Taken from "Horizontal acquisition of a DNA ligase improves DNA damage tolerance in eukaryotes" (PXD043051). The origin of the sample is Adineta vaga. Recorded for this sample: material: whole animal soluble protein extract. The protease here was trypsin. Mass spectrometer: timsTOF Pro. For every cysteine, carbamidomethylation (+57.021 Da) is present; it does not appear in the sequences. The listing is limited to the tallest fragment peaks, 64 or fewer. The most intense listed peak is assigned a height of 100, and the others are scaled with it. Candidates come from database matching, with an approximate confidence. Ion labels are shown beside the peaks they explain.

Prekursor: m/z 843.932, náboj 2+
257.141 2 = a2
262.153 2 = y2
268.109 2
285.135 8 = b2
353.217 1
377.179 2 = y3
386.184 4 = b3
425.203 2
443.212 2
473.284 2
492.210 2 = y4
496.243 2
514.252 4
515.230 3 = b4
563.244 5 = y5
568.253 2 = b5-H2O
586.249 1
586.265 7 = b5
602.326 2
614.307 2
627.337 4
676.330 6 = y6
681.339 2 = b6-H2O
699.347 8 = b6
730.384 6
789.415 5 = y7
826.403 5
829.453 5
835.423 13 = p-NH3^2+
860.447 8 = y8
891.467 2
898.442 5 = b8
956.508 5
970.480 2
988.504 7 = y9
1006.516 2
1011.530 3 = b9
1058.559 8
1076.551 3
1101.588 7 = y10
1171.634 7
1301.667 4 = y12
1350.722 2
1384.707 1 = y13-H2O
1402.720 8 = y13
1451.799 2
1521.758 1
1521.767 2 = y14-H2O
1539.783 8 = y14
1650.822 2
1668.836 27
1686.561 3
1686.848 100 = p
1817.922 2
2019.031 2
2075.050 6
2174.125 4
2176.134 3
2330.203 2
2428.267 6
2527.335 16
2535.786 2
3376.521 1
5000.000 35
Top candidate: FHTEALQALLADDSR
Confidence: very high
Elemental formula: C73H115N21O25
Bonds covered: 13 of 14
Likely co-fragmented peptide: EALEAITQVQEGLQR (2+), giving 443.212 b4, 473.284 y4, 514.252 b5, 602.326 y5, 627.337 b6, 730.384 y6, 829.453 y7, 1058.559 y9